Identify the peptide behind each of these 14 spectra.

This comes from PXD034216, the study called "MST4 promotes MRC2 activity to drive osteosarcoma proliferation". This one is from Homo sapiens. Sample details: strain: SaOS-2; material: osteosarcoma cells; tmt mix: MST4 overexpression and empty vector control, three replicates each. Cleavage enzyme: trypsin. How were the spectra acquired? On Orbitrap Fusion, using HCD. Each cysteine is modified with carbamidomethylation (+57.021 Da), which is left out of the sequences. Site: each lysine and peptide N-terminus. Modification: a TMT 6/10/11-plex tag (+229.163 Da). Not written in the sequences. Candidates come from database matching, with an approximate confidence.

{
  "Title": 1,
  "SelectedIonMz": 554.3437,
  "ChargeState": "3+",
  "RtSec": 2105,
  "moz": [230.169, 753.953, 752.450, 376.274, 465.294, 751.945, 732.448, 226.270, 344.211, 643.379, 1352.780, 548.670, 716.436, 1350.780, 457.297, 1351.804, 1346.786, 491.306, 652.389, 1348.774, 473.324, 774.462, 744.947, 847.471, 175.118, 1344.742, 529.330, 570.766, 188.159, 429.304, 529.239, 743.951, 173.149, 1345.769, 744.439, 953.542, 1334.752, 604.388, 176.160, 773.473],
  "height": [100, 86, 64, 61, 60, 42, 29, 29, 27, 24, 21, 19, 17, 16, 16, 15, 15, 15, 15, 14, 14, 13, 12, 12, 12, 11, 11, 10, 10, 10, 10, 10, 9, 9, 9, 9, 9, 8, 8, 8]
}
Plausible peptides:
1. NIKDQLDK - very high, 99%
Error: -2.1 ppm | Backbone bonds with an ion: 7 of 7
Ions assigned:
230.17,cleaved tag
344.21,b1
376.27,y1
429.30,a2
457.30,b2
465.29,b4++
491.31,y2
529.33,b5++
548.67,precursor-NH3+++
604.39,y3
643.38,b7++
732.45,y4
847.47,y5

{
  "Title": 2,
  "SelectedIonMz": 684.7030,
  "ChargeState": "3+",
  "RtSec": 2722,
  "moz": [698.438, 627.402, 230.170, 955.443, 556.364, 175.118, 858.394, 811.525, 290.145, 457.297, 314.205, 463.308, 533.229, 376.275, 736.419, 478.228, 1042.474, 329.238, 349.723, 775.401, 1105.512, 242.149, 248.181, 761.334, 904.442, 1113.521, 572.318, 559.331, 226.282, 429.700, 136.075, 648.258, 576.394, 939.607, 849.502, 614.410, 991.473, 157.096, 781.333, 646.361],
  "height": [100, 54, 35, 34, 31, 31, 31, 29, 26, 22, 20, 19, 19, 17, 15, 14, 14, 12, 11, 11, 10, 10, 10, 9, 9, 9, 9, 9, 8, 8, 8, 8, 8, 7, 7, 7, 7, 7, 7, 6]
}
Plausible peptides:
1. VQVAALQASPPLDQDDR - very high, 99%
Error: +1.0 ppm | Backbone bonds with an ion: 15 of 16
Ions assigned:
175.12,y1
230.17,cleaved tag
242.15,int LQ
290.15,y2
329.24,b1
429.70,y7++
457.30,b2
478.23,y8++
533.23,y4
556.36,b3
627.40,b4
648.26,y5
698.44,b5
761.33,y6
811.53,b6
858.39,y7
955.44,y8
1042.47,y9
1113.52,y10

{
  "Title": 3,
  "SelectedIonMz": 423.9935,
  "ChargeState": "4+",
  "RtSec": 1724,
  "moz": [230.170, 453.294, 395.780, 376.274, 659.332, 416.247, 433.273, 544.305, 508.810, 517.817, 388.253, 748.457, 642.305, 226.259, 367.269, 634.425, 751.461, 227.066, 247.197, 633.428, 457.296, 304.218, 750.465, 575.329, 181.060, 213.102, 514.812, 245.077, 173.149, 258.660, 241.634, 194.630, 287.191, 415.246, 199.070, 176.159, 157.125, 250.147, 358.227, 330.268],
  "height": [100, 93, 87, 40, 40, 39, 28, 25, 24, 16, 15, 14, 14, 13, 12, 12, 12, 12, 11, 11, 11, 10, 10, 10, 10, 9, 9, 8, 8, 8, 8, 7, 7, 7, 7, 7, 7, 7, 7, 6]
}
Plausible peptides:
1. WQDEDGKK - very high, 99%
Error: -0.1 ppm | Backbone bonds with an ion: 7 of 7
Ions assigned:
227.07,int DE-H2O
230.17,cleaved tag
245.08,int DE
367.27,y2++
376.27,y1
388.25,a1
395.78,y3++
416.25,b1
453.29,y4++
508.81,y5-H2O++
517.82,y5++
544.31,b2
575.33,y6++
642.31,b3-NH3
659.33,b3

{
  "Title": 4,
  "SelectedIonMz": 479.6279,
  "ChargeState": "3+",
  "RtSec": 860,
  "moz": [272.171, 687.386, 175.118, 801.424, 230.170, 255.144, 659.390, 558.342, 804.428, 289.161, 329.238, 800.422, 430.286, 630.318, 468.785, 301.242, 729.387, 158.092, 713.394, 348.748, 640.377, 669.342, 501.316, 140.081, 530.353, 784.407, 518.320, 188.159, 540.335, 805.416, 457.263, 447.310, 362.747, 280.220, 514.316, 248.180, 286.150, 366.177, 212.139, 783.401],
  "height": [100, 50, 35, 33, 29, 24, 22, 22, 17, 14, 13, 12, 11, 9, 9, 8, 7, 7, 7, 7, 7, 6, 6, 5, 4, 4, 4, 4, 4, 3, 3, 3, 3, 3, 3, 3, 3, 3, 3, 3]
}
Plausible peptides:
1. KHPDVVQR - high, 90%
Error: -3.2 ppm | Backbone bonds with an ion: 4 of 7
Ions assigned:
158.09,y1-NH3
175.12,y1
230.17,cleaved tag
286.15,y2-NH3
362.75,b2++
468.79,b4++
501.32,y4
518.32,b5++
713.39,y6

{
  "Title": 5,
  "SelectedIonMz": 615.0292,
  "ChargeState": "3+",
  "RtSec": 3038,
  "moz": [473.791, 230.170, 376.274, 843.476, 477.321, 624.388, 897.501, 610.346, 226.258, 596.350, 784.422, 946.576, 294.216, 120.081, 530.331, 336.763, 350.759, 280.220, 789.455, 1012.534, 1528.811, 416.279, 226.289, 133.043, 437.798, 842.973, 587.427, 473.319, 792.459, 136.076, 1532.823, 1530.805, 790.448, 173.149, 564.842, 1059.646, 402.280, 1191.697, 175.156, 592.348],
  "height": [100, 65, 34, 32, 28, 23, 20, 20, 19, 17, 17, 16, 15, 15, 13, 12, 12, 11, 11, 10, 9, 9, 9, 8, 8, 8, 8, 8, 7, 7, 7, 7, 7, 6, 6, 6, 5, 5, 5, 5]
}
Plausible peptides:
1. KLMDLCFTK - very high, 99%
Error: -3.2 ppm | Backbone bonds with an ion: 8 of 8
Ions assigned:
120.08,imm(F)
133.04,imm(C(cam))
230.17,cleaved tag
294.22,b1++
350.76,b2++
376.27,y1
416.28,b3++
473.79,b4++
477.32,y2
530.33,b5++
587.43,b1
610.35,b6++
624.39,y3
784.42,y4
897.50,y5
946.58,b4
1012.53,y6

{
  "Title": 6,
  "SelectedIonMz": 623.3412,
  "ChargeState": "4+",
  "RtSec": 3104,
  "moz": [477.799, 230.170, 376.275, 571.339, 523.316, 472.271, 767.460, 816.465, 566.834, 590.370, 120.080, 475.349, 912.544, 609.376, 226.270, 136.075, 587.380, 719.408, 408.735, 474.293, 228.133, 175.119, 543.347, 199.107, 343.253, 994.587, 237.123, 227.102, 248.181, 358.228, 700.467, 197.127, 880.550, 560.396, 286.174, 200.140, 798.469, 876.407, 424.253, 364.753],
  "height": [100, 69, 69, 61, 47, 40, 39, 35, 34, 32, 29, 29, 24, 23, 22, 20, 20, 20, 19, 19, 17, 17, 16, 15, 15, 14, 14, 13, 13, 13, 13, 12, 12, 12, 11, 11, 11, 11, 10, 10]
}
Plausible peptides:
1. QNVPVINITYDSTPEDVK - very high, 99%
Error: -2.5 ppm | Backbone bonds with an ion: 10 of 17
Ions assigned:
136.08,imm(Y)
197.13,int VP
199.11,int TP
200.14,int IN-CO
227.10,int PE
228.13,int IN
230.17,cleaved tag
358.23,b1
376.28,y1
408.74,y5++
424.25,int PVIN
472.27,b2
543.35,a3
571.34,b3
590.37,y3
719.41,y4
767.46,b5
816.47,y5
880.55,b6
994.59,b7

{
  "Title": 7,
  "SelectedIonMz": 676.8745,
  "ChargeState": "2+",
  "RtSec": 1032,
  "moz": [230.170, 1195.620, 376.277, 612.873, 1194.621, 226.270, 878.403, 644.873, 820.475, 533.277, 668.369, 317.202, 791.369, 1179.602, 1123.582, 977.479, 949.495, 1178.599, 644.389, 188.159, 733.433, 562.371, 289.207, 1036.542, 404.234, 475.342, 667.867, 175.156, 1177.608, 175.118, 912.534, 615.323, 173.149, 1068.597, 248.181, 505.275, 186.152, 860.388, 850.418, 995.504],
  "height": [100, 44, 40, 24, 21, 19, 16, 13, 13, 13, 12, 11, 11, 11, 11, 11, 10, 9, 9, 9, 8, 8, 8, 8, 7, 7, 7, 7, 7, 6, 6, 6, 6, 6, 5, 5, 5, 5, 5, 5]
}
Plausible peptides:
1. SSESGNSVK - very high, 99%
Error: -0.3 ppm | Backbone bonds with an ion: 7 of 8
Ions assigned:
230.17,cleaved tag
289.21,a1
317.20,b1
376.28,y1
404.23,b2
475.34,y2
505.28,a3
533.28,b3
562.37,y3
667.87,precursor-H2O++
668.37,precursor-NH3++
733.43,y5
791.37,b6
820.48,y6
860.39,b7-H2O
878.40,b7
977.48,b8
1036.54,y8

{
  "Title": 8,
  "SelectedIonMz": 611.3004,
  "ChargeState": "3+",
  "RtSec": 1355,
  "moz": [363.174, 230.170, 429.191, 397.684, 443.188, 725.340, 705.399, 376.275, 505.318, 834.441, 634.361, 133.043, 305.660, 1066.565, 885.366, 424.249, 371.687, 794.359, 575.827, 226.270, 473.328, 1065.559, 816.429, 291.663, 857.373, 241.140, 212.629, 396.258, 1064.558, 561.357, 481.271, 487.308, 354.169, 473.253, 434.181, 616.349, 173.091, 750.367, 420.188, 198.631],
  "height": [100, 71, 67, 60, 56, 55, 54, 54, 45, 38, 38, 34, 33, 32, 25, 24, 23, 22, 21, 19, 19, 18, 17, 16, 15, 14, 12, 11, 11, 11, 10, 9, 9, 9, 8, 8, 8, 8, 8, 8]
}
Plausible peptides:
1. GHGEDCIEAEEK - very high, 99%
Error: -1.6 ppm | Backbone bonds with an ion: 10 of 11
Ions assigned:
133.04,imm(C(cam))
212.63,b2++
230.17,cleaved tag
241.14,b3++
305.66,b4++
354.17,b5-H2O++
363.17,b5++
376.28,y1
396.26,a2
424.25,b2
434.18,b6-H2O++
443.19,b6++
481.27,b3
487.31,y2-H2O
505.32,y2
616.35,y3-H2O
634.36,y3
705.40,y4
725.34,b5
816.43,y5-H2O
834.44,y5
857.37,a6
885.37,b6

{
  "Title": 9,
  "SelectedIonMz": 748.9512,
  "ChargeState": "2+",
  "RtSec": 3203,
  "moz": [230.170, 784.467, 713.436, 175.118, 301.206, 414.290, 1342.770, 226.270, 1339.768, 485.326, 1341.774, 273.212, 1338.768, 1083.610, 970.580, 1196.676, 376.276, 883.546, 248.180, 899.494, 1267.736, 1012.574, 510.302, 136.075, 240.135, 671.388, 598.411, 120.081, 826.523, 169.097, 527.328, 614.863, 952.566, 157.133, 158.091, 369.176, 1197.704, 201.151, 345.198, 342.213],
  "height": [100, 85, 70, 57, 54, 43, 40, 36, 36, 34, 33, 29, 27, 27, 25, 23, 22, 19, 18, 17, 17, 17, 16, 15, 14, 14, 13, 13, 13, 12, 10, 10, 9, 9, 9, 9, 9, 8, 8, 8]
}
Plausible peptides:
1. ALALDLGSPAALR - very high, 99%
Error: -3.1 ppm | Backbone bonds with an ion: 9 of 12
Ions assigned:
158.09,y1-NH3
169.10,int PA
175.12,y1
230.17,cleaved tag
240.14,int PAA
273.21,a1
301.21,b1
342.21,y3-NH3
414.29,b2
485.33,b3
510.30,y5-NH3
527.33,y5
598.41,b4
671.39,y7
713.44,b5
784.47,y8
826.52,b6
883.55,b7
899.49,y9
952.57,b8-H2O
970.58,b8
1012.57,y10
1083.61,y11

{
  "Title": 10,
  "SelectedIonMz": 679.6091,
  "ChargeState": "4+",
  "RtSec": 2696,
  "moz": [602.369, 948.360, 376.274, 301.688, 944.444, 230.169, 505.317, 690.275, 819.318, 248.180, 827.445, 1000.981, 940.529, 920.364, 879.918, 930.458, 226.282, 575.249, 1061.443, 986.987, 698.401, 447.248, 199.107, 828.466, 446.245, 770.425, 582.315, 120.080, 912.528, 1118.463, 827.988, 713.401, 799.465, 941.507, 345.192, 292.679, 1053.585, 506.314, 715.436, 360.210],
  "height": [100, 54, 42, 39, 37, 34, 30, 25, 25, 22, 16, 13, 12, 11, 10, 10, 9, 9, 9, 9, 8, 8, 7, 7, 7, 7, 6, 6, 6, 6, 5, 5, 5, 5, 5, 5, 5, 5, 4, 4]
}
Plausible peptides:
1. DDDDEEIGGPKEELIPEK - very high, 99%
Error: -1.2 ppm | Backbone bonds with an ion: 13 of 17
Ions assigned:
230.17,cleaved tag
292.68,y3-H2O++
301.69,y3++
345.19,b1
376.27,y1
505.32,y2
575.25,b3
602.37,y3
690.28,b4
713.40,int PKEE
819.32,b5
827.99,y11++
879.92,b12++
920.36,a6
944.44,b13++
948.36,b6
1000.98,b14++
1061.44,b7
1118.46,b8

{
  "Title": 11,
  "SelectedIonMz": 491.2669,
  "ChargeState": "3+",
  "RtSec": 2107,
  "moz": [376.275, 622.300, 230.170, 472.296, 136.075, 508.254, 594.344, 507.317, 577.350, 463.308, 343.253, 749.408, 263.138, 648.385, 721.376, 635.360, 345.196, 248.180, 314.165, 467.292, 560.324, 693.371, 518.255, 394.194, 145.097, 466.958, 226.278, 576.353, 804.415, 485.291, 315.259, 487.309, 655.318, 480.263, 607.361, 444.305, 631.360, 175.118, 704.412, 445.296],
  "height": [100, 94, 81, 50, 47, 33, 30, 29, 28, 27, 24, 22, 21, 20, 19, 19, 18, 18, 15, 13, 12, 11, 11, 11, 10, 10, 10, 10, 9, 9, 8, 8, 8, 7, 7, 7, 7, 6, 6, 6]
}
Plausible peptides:
1. IEYNESMK - very high, 99%
Error: -0.4 ppm | Backbone bonds with an ion: 7 of 7
Ions assigned:
136.08,imm(Y)
230.17,cleaved tag
315.26,a1
343.25,b1
376.28,y1
444.31,a2
472.30,b2
507.32,y2
594.34,y3
607.36,a3
635.36,b3
749.41,b4

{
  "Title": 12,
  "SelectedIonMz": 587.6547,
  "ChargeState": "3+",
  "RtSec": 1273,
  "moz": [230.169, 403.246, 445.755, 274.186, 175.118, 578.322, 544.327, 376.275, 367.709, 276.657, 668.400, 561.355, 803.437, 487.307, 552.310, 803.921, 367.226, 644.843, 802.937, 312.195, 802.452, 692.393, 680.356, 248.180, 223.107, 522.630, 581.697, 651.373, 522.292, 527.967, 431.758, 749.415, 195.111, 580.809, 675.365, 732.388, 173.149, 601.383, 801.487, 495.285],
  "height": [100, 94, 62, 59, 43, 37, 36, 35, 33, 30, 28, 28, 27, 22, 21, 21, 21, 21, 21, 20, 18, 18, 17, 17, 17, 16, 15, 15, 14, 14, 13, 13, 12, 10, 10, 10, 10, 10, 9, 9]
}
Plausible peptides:
1. KEGEEEQAINR - high, 90%
Error: -2.7 ppm | Backbone bonds with an ion: 4 of 10
Ions assigned:
175.12,y1
230.17,cleaved tag
580.81,b6++
644.84,b7++
680.36,b8++

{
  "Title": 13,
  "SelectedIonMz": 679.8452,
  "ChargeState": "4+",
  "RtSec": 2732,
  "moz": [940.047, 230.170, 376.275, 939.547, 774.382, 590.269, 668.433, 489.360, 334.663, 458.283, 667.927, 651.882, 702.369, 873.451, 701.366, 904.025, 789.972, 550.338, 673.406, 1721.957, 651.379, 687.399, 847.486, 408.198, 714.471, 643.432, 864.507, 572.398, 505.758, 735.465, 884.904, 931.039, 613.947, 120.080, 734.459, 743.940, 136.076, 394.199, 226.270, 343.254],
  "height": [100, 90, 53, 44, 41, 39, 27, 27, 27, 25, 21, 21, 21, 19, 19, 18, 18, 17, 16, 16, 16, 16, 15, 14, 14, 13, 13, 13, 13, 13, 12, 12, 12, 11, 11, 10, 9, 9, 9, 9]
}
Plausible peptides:
1. ATGEADVHFETHEDAVAAM[Oxidation]LK - high, 90%
Error: -2.3 ppm | Backbone bonds with an ion: 7 of 20
Ions assigned:
120.08,imm(F)
230.17,cleaved tag
376.28,y1
489.36,y2
505.76,b8++
572.40,y3-CH4SO
590.27,b14+++
613.95,b15+++
643.43,y4-CH4SO
714.47,y5-CH4SO
774.38,b6
873.45,b7
884.90,b14++

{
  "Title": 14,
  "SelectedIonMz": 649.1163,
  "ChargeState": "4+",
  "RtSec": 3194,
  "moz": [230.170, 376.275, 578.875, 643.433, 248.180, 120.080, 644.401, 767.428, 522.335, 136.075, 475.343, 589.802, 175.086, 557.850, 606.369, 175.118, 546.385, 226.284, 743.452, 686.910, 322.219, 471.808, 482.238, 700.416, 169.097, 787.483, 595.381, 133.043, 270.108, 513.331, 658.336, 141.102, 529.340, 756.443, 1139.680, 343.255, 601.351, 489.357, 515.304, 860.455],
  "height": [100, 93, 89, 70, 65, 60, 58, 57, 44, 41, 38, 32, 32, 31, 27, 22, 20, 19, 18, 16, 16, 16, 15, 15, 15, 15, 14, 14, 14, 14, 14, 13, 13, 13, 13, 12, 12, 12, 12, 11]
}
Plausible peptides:
1. KGQAVTLMMDATNMPAVK - very high, 99%
Error: -1.9 ppm | Backbone bonds with an ion: 9 of 17
Ions assigned:
141.10,int PA-CO
169.10,int PA
230.17,cleaved tag
322.22,y4++
376.28,y1
471.81,b5++
475.34,y2
513.33,b6-H2O++
522.34,b6++
546.39,y3
578.88,b7++
643.43,y4
644.40,b8++
767.43,b10++